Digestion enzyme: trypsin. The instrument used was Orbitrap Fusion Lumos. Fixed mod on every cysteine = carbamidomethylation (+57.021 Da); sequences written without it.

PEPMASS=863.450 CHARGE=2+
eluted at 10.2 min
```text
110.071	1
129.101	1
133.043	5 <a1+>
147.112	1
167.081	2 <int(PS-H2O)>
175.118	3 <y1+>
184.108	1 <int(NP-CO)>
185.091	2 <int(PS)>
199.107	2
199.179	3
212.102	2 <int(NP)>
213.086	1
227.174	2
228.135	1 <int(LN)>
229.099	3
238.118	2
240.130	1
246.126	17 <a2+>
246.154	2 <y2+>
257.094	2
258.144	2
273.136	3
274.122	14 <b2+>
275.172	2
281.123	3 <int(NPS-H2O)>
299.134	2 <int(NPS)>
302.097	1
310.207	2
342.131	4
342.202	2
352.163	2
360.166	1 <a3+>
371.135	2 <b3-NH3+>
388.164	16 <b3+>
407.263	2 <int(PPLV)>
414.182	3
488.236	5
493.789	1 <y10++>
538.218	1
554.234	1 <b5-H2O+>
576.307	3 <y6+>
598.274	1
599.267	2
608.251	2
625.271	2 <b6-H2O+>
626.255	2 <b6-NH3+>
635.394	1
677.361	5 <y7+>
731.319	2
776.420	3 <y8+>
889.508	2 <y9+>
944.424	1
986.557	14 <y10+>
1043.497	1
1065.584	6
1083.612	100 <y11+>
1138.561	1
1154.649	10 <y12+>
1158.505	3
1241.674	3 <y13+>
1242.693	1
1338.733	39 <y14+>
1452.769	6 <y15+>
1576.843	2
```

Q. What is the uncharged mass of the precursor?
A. 1724.885 Da; that is (m/z − 1.00728) times 2.

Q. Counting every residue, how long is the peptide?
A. Length: 17 residues.

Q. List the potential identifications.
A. CLNPSAPPLVTSSGVAR (0.99)

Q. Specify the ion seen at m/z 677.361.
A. Assignment for m/z 677.361: y7+, i.e. the last 7 residues (TSSGVAR), charge 1+.

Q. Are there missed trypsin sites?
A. None were missed.